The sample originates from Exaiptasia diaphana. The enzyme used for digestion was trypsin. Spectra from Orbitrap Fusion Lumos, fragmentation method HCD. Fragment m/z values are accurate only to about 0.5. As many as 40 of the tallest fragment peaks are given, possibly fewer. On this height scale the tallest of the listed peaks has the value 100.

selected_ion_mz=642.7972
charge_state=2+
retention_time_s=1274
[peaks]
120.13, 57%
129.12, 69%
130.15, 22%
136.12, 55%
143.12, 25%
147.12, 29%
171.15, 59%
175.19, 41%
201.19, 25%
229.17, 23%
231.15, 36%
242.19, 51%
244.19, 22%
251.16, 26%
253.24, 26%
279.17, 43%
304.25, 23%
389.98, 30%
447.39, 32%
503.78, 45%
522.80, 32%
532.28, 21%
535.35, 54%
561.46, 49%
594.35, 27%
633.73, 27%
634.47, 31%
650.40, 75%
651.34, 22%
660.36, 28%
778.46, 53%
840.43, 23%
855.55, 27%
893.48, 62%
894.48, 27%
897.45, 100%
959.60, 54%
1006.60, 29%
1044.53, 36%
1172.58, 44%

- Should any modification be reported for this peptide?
  Yes, record carbamidomethylation on C8.

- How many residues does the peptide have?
  Number of residues: 10.

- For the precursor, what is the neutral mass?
  1283.580 Da, where the mass equals 2 times (m/z − 1.00728).

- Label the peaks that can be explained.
  175.19: y1 | 535.35: y4 | 650.40: y5 | 778.46: y6 | 389.98: y6++ | 893.48: y7 | 447.39: y7++ | 1006.60: y8 | 503.78: y8++ | 561.46: y9++ | 279.17: b2 | 251.16: a2 | 633.73: precursor-H2O++ | 651.34: y5 isotope | 894.48: y7 isotope

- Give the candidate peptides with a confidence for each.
  * YDLDKDTC(+57.02)VR [99%]

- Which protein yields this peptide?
  Voltage-dependent anion-selective channel protein 2 (A0A913WQV4), residues 226 to 235.